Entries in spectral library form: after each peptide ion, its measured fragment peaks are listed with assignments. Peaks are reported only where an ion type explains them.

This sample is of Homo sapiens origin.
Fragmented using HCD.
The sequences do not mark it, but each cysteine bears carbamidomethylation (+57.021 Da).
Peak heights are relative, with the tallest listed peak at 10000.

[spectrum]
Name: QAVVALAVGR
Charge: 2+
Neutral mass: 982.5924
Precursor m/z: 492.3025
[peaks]
586.365 10000 y6; 685.434 8188 y7; 182.092 6479 b2-18;
784.502 6221 y8; 515.329 4663 y5; 402.245 4644 y4;
175.118 3689 y1; 483.297 3572 parent-18(2+); 200.102 3125 b2;
299.171 2820 b3; 281.160 2690 b3-18; 172.108 2654 a2;
157.133 1981 internal AL-28; 282.142 1858 b3-17; 381.211 1849 b4-17;
185.128 1628 internal AL; 143.117 1350 internal AV-28; 232.140 1343 y2;
331.206 1320 y3; 101.071 1189 a1; 855.542 993 y9;
380.228 870 b4-18; 183.077 856 b2-17; 452.250 838 b5-17;
158.092 779 y1-17; 215.114 755 y2-17; 171.112 737 internal AV;
355.232 725 internal VALA; 451.266 700 b5-18
P(correct): 99%

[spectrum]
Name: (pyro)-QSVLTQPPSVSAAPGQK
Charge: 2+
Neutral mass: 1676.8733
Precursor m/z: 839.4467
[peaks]
1038.558 10000 y11; 519.782 3562 y11(2+); 494.261 3284 b5-18;
429.246 2479 y4; 512.271 1962 b5; 411.224 1726 b4;
383.229 1436 a4; 941.505 939 y10; 658.352 819 y7;
298.140 812 b3; 197.129 803 internal LT-18; 215.139 562 internal LT;
500.283 530 y5; 230.114 504 internal TQ; 1149.593 496 y12-17;
622.320 468 b6-18; 280.129 434 b3-18; 296.197 390 internal VLT-18;
471.256 373 y10(2+); 129.102 358 y1-18; 325.187 332 internal LTQ-18;
147.113 331 y1; 343.198 323 internal LTQ; 574.807 320 y12-18(2+);
381.213 284 internal PPSV; 844.455 282 y9; 539.283 266 internal PPSVSA;
571.319 248 y6; 468.245 232 internal PPSVS; 1267.665 231 y13;
101.071 221 Q immonium; 1166.619 212 y12; 283.140 202 internal PGQ;
270.145 190 a3; 757.420 175 y8; 282.145 172 internal PPS;
640.331 164 b6; 1148.610 148 y12-18; 212.103 145 internal TQ-18;
187.144 137 internal LT-28; 130.087 134 y1-17; 332.193 130 y3;
484.278 128 a5; 314.207 104 internal VLT; 185.092 102 internal PS
P(correct): 99%

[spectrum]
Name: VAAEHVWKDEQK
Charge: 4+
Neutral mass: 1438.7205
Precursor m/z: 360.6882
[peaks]
129.103 10000 y1-18; 519.241 6342 y4; 535.276 6063 y8(2+);
833.416 6057 y6; 338.147 5470 internal AEH; 635.317 5199 y10(2+);
110.072 5048 H immonium; 447.560 4726 y11(3+); 932.488 4256 y7;
599.795 4055 y9(2+); 147.113 3977 y1; 647.336 3677 y5;
590.793 3554 y9-18(2+); 423.879 3551 y10(3+); 143.118 3347 a2;
437.212 3121 internal AEHV; 258.144 2747 y2-17; 130.087 2603 y1-17;
366.179 2581 internal EHV; 508.251 2522 b5; 275.172 2359 y2;
257.161 2115 y2-18; 386.205 2081 y3-18; 409.184 1773 internal AAEH;
159.092 1636 W immonium; 348.166 1485 internal EHV-18; 171.113 1464 b2;
357.188 1303 y8(3+); 417.211 1281 y6(2+); 526.764 1279 y8-17(2+);
816.397 1251 y6-17; 320.135 1244 internal AEH-18; 480.258 1201 a5;
404.215 1094 y3; 466.747 1043 y7(2+); 559.252 1038 internal WKDE
P(correct): 99%

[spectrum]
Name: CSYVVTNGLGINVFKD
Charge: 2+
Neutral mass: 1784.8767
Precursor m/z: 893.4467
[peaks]
1177.626 10000 y11; 622.318 5580 y5; 262.139 4424 y2;
962.527 3967 y9; 409.209 3872 y3; 1076.571 3810 y10;
136.076 3493 Y immonium; 864.353 3385 b8-17; 1276.685 3063 y12;
792.426 2952 y7; 1160.598 1957 y11-17; 1259.662 1043 y12-17;
1059.535 743 y10-17; 735.401 658 y6
P(correct): 99%